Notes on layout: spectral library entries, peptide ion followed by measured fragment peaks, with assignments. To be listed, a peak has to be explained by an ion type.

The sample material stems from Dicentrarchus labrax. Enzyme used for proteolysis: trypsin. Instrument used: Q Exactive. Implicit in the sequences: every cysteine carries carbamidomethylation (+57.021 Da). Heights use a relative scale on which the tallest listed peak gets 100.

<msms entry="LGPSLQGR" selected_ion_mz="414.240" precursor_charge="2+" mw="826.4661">
<masses>60.045 70.066 84.045 86.097 101.071 127.087 143.118 155.082 157.097 171.112 175.119 185.092 232.140 242.113 271.656 320.182 329.187 360.198 473.283 560.314 657.367 714.388</masses>
<heights>6.9 73.3 14.1 100.0 5.3 7.8 6.8 7.6 4.9 6.3 13.5 8.4 5.9 4.0 5.6 2.8 45.6 12.4 15.9 27.0 7.4 11.3</heights>
<label>"immonium S" "immonium P" "immonium Q-NH3" "immonium L/I" "immonium Q" "int. GP-CO" "a2" "int. GP" "int. PS-CO" "b2" "y1" "int. PS" "y2" "int. GPS" "y5-H2O++" "y6-H2O++" "y6++" "y3" "y4" "y5" "y6" "y7"</label>
</msms>
Confidence in the match: secure

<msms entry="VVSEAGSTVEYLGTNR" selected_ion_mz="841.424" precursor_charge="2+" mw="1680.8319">
<masses>171.149 189.087 199.144 217.082 268.166 286.176 288.120 387.188 447.230 560.315 723.377 852.419 951.494 1052.538 1139.568 1196.593 1267.632 1483.702</masses>
<heights>79.6 16.9 74.7 51.3 17.3 20.7 36.2 35.4 74.8 39.1 68.8 100.0 65.3 53.4 47.7 91.5 70.6 57.6</heights>
<label>"a2" "int. ST" "b2" "int. SE" "b3-H2O" "b3" "int. SEA" "int. VSEA" "y4" "y5" "y6" "y7" "y8" "y9" "y10" "y11" "y12" "y14"</label>
</msms>
Confidence in the match: secure